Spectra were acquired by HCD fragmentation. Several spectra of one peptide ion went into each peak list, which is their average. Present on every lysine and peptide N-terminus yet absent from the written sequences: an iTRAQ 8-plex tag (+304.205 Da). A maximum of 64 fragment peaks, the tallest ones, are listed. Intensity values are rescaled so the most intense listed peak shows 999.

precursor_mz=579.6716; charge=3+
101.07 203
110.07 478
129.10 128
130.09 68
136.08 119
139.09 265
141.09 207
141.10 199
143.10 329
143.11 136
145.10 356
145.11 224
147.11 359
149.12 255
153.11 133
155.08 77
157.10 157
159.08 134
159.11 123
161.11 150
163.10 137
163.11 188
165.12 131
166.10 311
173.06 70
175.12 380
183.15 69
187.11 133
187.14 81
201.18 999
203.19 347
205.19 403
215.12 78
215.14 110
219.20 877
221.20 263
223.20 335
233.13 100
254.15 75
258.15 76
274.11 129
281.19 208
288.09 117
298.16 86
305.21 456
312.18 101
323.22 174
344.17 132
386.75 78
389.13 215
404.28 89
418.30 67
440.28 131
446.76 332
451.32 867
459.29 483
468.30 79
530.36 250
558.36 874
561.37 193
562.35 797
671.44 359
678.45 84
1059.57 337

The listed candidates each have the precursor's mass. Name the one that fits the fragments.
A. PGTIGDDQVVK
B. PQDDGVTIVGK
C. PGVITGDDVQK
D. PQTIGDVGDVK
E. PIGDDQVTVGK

C, that is, PGVITGDDVQK.

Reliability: 99%
Peak annotations: 451.32 y1 | 678.45 y3 | 459.29 b2 | 558.36 b3 | 671.44 b4 | 1059.57 b8 | 561.37 y2-H2O | 562.35 y2-NH3 | 530.36 a3 | 274.11 internal-TGD | 288.09 internal-GDD | 389.13 internal-TGDD | 101.07 Imm-Q | 305.21 tag ion